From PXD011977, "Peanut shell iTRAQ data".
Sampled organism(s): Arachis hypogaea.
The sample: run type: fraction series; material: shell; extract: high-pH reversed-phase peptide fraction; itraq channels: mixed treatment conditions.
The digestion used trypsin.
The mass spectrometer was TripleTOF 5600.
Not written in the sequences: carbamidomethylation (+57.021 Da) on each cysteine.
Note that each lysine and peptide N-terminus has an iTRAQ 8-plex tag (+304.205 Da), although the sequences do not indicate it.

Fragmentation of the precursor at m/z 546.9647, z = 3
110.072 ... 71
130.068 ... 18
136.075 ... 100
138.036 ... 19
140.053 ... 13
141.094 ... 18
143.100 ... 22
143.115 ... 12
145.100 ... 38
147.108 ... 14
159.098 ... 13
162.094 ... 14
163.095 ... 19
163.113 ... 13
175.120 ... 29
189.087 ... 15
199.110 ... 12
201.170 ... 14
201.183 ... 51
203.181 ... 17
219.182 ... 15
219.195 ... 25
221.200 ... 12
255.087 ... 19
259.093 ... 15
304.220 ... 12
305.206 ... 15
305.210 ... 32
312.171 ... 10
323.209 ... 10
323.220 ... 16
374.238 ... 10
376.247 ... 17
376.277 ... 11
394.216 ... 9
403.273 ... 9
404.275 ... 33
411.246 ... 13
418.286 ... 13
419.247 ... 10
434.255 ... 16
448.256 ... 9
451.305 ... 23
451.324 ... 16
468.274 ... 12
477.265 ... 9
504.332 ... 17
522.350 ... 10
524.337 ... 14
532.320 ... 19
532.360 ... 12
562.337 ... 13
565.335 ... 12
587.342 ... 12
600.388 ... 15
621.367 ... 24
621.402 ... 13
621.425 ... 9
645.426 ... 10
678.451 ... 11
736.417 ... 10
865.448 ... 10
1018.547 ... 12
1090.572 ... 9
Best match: VQLEEDPIVHR (prob. 99%)
PTMs: only the fixed ones
Elemental formula: C65[13C]7H119N20[15N]O22
Monoisotopic mass: 1637.9044 Da
Precursor error: -19.6 ppm
Intensity explained: 19%
Order not fixed by the main ion series: Q2-L3, V9-H10
Peak assignments: 110.072 -> immonium H, 175.120 -> y1, 394.216 -> y3-NH3, 404.275 -> b1, 411.246 -> y3, 524.337 -> y4, 645.426 -> b3, 736.417 -> y6, 865.448 -> y7, 1018.547 -> b6, 1090.572 -> y9-NH3